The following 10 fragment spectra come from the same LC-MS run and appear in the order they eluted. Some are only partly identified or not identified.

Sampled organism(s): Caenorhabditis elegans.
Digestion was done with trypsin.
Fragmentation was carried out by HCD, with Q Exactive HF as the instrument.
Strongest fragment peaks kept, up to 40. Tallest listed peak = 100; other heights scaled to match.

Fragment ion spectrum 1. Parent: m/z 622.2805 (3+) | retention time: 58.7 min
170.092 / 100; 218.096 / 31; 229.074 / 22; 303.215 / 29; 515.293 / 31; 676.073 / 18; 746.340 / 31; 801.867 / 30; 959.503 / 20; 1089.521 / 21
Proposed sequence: NMQSC[+57.0215]GVESTQQPDRK
Match confidence: high
Modifications: carbamidomethylation on C5 | Bonds covered: 4 of 15
Peak annotations: 303.215 y(2), 515.293 y(4), 959.503 y(8), 746.340 y(13)^2+, 801.867 y(14)-17^2+, 218.096 a(2)

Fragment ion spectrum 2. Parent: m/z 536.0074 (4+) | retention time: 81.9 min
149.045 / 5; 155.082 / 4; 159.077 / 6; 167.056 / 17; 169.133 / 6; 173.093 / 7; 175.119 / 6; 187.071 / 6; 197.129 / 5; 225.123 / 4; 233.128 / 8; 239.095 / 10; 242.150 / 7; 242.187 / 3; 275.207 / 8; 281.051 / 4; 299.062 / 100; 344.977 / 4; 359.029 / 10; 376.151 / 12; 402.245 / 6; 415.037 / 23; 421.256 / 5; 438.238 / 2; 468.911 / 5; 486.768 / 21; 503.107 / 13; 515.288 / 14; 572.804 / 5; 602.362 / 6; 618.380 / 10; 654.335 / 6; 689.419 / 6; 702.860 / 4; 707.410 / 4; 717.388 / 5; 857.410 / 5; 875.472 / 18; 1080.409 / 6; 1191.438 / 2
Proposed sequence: IQGEGSFDKDEDMATELKK
Match confidence: high
Modifications: none | Bonds covered: 6 of 18
Peak annotations: 275.207 y(2), 618.380 y(5), 689.419 y(6), 654.335 y(11)^2+, 857.410 y(15)^2+, 242.150 b(2), 225.123 b(2)-17

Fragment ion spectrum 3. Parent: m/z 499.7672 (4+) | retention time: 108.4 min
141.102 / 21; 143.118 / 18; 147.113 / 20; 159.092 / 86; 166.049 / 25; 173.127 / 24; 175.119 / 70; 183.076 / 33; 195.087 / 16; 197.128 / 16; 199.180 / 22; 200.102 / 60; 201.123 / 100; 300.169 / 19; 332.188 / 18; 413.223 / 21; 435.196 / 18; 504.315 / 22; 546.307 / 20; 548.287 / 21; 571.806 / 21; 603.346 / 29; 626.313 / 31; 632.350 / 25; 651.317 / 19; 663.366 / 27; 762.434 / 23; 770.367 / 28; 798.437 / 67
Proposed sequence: KFLNEIC[+57.0215]TDIVHLHTR
Match confidence: high
Modifications: carbamidomethylation on C7 | Bonds covered: 7 of 15
Peak annotations: 175.119 y(1), 413.223 y(3), 663.366 y(5), 332.188 y(5)^2+, 762.434 y(6), 546.307 y(9)^2+, 626.313 y(10)^2+, 632.350 b(5)

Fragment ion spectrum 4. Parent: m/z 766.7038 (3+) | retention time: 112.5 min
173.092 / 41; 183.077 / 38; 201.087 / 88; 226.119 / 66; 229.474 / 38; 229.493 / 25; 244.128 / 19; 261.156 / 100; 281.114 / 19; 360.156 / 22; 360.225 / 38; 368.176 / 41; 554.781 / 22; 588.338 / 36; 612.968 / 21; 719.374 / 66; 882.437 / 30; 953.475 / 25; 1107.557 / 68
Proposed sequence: EAVDSFIKADDPGAYMEVVNK
Match confidence: high
Modifications: none | Bonds covered: 8 of 20
Peak annotations: 261.156 y(2), 360.225 y(3), 588.338 y(5), 719.374 y(6), 882.437 y(7), 953.475 y(8), 1107.557 y(10), 201.087 b(2), 244.128 y(2)-17, 183.077 b(2)-18, 173.092 a(2), 226.119 internal PGA

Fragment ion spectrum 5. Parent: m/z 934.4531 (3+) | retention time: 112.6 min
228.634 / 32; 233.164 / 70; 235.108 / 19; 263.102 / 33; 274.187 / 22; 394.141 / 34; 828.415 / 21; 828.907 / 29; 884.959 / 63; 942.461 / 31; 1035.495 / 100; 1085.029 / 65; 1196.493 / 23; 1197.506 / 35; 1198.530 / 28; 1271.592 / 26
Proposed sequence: FLDEQVGEDLPEPVRAEMDAQEKR
Match confidence: low
Peak annotations: 828.415 y(14)^2+, 884.959 y(15)^2+, 942.461 y(16)^2+, 1035.495 y(18)^2+, 1085.029 y(19)^2+, 233.164 a(2)

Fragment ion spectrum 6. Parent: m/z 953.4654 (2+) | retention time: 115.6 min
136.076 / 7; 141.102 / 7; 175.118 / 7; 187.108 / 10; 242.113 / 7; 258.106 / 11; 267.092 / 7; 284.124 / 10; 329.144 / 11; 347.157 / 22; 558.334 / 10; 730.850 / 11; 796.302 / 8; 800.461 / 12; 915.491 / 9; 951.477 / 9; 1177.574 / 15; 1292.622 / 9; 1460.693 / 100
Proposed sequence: VSSTAPADFDDLEAQLAR
Match confidence: high
Modifications: none | Bonds covered: 8 of 17
Peak annotations: 175.118 y(1), 558.334 y(5), 800.461 y(7), 915.491 y(8), 1177.574 y(10), 1292.622 y(11), 1460.693 y(13), 730.850 y(13)^2+, 187.108 b(2), 284.124 internal PAD, 329.144 internal EAQ, 347.157 internal SSTA

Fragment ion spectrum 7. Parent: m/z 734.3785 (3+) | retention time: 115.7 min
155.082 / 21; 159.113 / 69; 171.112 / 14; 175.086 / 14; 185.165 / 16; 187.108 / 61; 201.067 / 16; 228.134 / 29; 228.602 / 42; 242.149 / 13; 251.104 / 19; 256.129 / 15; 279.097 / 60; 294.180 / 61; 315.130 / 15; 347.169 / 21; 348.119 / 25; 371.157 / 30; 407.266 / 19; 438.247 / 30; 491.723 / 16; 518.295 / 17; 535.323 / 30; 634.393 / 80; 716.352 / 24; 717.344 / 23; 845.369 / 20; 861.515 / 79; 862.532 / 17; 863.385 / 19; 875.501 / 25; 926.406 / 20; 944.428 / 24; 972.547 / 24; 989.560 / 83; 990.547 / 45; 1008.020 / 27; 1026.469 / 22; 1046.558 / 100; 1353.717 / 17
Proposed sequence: VSPGTDKYNSYQQVVQLFK
Match confidence: high
Modifications: none | Bonds covered: 7 of 18
Peak annotations: 294.180 y(2), 407.266 y(3), 535.323 y(4), 634.393 y(5), 861.515 y(7), 1353.717 y(11), 1008.020 y(17)^2+, 187.108 b(2), 518.295 y(4)-17, 972.547 y(8)-17, 159.113 a(2), 155.082 internal PG, 228.134 internal QV, 242.149 internal QL, 251.104 internal SY, 256.129 internal PGT, 371.157 internal PGTD

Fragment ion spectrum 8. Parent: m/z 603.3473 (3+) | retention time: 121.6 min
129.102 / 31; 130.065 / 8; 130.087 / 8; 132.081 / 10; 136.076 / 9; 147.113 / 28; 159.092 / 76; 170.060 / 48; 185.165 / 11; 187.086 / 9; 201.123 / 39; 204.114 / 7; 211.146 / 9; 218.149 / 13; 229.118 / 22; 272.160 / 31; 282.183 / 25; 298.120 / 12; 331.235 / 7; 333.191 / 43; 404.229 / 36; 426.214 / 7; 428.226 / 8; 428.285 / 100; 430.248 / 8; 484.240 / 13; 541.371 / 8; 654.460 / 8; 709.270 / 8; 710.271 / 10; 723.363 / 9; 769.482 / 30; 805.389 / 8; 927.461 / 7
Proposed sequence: WQKPTGIDIDIIPLAK
Match confidence: high
Modifications: none | Bonds covered: 7 of 15
Peak annotations: 147.113 y(1), 218.149 y(2), 331.235 y(3), 428.285 y(4), 541.371 y(5), 654.460 y(6), 769.482 y(7), 129.102 y(1)-18, 130.087 y(1)-17, 201.123 y(2)-17, 298.120 b(2)-17, 426.214 b(3)-17, 211.146 internal IP, 229.118 internal ID, 272.160 internal TGI, 282.183 internal PLA, 484.240 internal PTGID, 159.092 imm W

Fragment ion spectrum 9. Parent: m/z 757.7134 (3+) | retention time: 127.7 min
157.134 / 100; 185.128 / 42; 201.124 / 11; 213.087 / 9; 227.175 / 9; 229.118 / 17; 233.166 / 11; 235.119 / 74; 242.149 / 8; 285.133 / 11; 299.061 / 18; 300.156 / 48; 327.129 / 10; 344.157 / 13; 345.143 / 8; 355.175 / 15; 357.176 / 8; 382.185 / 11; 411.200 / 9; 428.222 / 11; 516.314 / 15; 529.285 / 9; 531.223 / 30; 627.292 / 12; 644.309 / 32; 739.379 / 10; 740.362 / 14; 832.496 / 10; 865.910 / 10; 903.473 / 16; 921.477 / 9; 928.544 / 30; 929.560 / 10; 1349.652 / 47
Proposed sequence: AIDLQPHFPDAYC[+57.0215]NLANALK
Match confidence: high
Modifications: carbamidomethylation on C13 | Bonds covered: 5 of 19
Peak annotations: 516.314 y(5), 903.473 y(8), 1349.652 y(12), 185.128 b(2), 300.156 b(3), 157.134 a(2), 201.124 internal ID-28, 213.087 internal PD, 229.118 internal ID, 235.119 internal PH, 242.149 internal LQ, 285.133 internal HF, 357.176 internal DLQ, 382.185 internal PHF

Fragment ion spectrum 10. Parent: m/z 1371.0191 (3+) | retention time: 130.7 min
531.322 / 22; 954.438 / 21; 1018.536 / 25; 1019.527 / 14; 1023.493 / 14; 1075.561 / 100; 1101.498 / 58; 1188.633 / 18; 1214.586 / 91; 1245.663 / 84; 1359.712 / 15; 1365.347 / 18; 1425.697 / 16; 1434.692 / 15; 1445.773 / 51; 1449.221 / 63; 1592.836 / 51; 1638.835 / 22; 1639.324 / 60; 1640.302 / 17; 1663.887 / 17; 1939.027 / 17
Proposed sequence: SGNADVYKHEIPGGQYTNLQFQAFSLGLGPQFDEVKR
Match confidence: high
Modifications: none | Bonds covered: 13 of 36
Peak annotations: 531.322 y(4), 1018.536 y(8), 1075.561 y(9), 1188.633 y(10), 1245.663 y(11), 1445.773 y(13), 1592.836 y(14), 1663.887 y(15), 1939.027 y(17), 1449.221 y(26)^2+, 1638.835 y(29)^2+, 1101.498 b(10), 1214.586 b(11), 1425.697 b(14), 954.438 b(9)-18, 1365.347 parent-17^3+, 1639.324 y(29)^2+ isotope